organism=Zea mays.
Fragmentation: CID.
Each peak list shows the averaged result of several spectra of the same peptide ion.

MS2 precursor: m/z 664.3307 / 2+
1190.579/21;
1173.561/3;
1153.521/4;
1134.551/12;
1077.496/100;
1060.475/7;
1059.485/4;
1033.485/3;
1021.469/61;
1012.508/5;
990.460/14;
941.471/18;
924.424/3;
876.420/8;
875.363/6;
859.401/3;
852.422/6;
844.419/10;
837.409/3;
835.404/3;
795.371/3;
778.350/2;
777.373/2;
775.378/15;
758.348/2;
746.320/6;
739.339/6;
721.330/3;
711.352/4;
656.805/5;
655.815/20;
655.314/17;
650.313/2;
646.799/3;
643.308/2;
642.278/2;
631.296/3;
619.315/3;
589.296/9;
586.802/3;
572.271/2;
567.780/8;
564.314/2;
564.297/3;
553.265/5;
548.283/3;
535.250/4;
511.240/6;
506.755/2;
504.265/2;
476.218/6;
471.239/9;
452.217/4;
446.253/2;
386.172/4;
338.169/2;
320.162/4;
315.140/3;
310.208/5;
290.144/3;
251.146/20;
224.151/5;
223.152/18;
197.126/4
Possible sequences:
1. HISNTWLWDR: almost certain
Formula: C61H86N18O16
Calculated monoisotopic mass: 1326.6469 Da
Share of listed intensity explained: 73%
Order taken from the database: none
Matched peaks: y2 +DR at 290.14 | y3 +W at 476.22 | y4 +L at 589.30 | y5 +W at 775.38 | y6 +T at 876.42 | y7 +N at 990.46 | y8 +S at 1077.50 | y9 +I at 1190.58 | b2 +HI at 251.15 | b4 +SN at 452.22 | b5 +T at 553.27 | b6 +W at 739.34 | b7 +L at 852.42 | b9 +WD at 1153.52 | y4-NH3 at 572.27 | y5-NH3 at 758.35 | y6-NH3 at 859.40 | y8-H2O at 1059.49 | y8-NH3 at 1060.48 | y9-NH3 at 1173.56 | b3-H2O at 320.16 | b5-H2O at 535.25 | b6-H2O at 721.33 | b7-NH3 at 835.40 | b8-NH3 at 1021.47 | b8-NH3²⁺ at 511.24 | a2 at 223.15 | a6 at 711.35 | prec-H2O²⁺ at 655.31 | prec-NH3²⁺ at 655.82 | a2 isotope at 224.15